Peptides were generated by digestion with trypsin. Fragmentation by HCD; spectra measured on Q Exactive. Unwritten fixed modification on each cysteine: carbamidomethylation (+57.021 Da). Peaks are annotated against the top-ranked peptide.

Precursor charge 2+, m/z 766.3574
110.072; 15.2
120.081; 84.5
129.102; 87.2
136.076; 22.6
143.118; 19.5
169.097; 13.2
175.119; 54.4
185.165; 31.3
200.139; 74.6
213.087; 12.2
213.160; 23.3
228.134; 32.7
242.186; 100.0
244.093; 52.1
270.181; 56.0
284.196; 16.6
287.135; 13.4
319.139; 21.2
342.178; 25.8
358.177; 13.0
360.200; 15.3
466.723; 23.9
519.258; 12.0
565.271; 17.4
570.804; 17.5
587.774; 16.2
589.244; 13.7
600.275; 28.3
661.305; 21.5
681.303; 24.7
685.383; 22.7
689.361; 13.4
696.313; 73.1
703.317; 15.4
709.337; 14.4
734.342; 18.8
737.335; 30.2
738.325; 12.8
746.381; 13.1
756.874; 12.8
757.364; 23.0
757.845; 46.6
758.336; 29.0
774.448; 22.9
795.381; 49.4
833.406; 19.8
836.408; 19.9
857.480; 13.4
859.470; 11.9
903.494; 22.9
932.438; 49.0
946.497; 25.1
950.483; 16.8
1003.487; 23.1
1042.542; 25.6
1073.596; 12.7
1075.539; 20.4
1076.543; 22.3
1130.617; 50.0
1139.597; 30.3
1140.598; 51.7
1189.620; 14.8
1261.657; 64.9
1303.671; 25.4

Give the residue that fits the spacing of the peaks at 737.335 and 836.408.
Difference 99.073, in line with valine (V) (residue mass 99.068).

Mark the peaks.
immonium H 110.072, immonium F 120.081, y1 175.119, y2-NH3 287.135, internal-FGN 319.139, b3 358.177, y7++ 466.723, y4 565.271, y10++ 587.774, b6 600.275, y11++ 661.305, y5 696.313, a7 709.337, b7 737.335, prec-NH3++ 757.845, y6 795.381, b8 836.408, y7 932.438, y8 1003.487

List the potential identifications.
(pyro)-QVFGNAHVMNFER
Estimated probability: 99%

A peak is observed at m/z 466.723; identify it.
The ion y7++ gives the peak at m/z 466.723; it corresponds to the last 7 residues (HVMNFER), charge 2+.